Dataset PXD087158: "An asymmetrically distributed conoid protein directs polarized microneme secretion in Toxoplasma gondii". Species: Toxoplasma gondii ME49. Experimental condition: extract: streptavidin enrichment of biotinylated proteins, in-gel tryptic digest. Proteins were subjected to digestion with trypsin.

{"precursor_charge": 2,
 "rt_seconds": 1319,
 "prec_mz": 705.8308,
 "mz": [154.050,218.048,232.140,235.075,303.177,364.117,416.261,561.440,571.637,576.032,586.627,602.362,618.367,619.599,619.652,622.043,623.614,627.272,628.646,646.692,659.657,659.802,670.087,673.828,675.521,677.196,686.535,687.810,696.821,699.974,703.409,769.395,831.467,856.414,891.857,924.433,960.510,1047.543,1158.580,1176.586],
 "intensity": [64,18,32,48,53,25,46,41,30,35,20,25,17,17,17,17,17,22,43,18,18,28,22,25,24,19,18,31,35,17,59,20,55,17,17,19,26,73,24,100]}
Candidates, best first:
#1 SM[Oxidation]ESEQTSVLAGR | almost certain, 99%
Modifications: oxidation on M2; Chemical formula: C55H95N17O24S; Explained intensity: 50%; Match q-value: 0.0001; Observed mass: 1409.647 Da
What each peak is:
* 232.140 = y2
* 303.177 = y3
* 416.261 = y4
* 602.362 = y6
* 703.409 = y7
* 831.467 = y8
* 960.510 = y9
* 1047.543 = y10
* 1176.586 = y11
* 235.075 = b2
* 364.117 = b3
* 1158.580 = y11-H2O
* 673.828 = p-CH4SO++
* 696.821 = p-H2O++